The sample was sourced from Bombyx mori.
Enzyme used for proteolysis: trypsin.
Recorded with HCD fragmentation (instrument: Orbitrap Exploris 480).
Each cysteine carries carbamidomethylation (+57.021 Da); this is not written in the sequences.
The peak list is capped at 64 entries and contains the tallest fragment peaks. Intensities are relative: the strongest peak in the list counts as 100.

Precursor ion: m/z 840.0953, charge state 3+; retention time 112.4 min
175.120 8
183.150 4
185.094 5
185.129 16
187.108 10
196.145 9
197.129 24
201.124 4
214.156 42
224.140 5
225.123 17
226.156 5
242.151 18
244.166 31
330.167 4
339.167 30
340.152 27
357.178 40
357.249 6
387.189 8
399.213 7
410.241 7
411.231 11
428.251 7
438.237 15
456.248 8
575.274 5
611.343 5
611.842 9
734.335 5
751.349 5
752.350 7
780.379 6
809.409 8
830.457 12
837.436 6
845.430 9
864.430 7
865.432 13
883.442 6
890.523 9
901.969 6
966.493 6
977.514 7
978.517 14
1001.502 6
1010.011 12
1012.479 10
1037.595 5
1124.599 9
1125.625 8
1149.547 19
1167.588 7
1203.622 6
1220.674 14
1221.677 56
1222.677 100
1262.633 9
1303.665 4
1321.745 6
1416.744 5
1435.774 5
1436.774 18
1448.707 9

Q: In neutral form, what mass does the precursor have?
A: Computed: 2517.264 Da. Method: (m/z − 1.00728) × 3.

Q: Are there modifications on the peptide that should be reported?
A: Nope.

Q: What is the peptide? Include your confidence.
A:
  LASDLSEILQWLHENEAAVHSR [confident]

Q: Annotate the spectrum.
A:
| m/z | ion |
|---|---|
| 175.120 | y1 |
| 399.213 | y3 |
| 883.442 | y8 |
| 1012.479 | y9 |
| 1149.547 | y10 |
| 575.274 | y10(2+) |
| 1262.633 | y11 |
| 1448.707 | y12 |
| 845.430 | y14(2+) |
| 901.969 | y15(2+) |
| 966.493 | y16(2+) |
| 1010.011 | y17(2+) |
| 1167.588 | y20(2+) |
| 185.129 | b2 |
| 387.189 | b4 |
| 865.432 | y8-H2O |
| 780.379 | y13-NH3(2+) |
| 1001.502 | y17-NH3(2+) |
| 244.166 | a3 |
| 242.151 | int(AAV) |
| 330.167 | int(LSE) |